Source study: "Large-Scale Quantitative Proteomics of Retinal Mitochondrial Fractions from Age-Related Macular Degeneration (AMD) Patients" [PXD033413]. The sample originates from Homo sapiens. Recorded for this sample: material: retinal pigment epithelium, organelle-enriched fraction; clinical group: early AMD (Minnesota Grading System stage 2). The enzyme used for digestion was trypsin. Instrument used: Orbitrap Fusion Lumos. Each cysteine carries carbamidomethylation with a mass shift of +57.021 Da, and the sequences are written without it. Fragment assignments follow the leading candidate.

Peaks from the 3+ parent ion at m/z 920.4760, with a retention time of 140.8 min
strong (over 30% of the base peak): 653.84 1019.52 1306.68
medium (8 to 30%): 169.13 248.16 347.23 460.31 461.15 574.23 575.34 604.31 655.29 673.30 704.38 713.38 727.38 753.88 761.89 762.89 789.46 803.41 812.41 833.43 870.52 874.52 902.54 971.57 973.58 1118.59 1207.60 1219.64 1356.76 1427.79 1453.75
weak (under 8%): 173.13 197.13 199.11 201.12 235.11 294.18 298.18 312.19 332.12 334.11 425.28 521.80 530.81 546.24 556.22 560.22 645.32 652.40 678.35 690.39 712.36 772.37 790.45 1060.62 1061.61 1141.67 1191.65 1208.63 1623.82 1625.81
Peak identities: 248.16 [y2 +TK] | 347.23 [y3 +V] | 460.31 [y4 +L] | 575.34 [y5 +D] | 704.38 [y6 +E] | 833.43 [y7 +E] | 1019.52 [y9 +VS] | 1118.59 [y10 +V] | 1219.64 [y11 +T] | 197.13 [b2 +VP] | 298.18 [b3 +T] | 652.40 [b6 +LLQ] | 789.46 [b7 +H] | 902.54 [b8 +L] | 973.58 [b9 +A] | 1060.62 [b10 +S] | 530.81 [b10++] | 1191.65 [b11 +M] | 1306.68 [b12 +D] | 653.84 [b12++] | 1453.75 [b13 +F] | 727.38 [b13++] | 521.80 [b10-H2O++] | 761.89 [b14-H2O++] | 1623.82 [b15-H2O] | 812.41 [b15-H2O++] | 169.13 [a2] | 173.13 [int(TV-CO)] | 199.11 [int(PT)] | 201.12 [int(TV)] | 235.11 [int(FS)] | 294.18 [int(PTL-H2O)] | 312.19 [int(PTL)] | 334.11 [int(SMD)] | 425.28 [int(PTLL)] | 461.15 [int(SEED)] | 690.39 [int(PTLLQH)]
Candidate: VPTLLQHLASMDFSTVVSEEDLVTK
Reliability: near certain, 99%
Monoisotopic mass: 2758.4099 Da
Precursor mass error: -1.3 ppm
Matched intensity: 68%
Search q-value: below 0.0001
From protein: Retinol-binding protein 3 (RBP3, P10745)
Protein's organism: Homo sapiens
Measured neutral mass: 2758.406 Da
Order not fixed by the main ion series: V1-P2, L4-Q6, V17-S18, T24-K25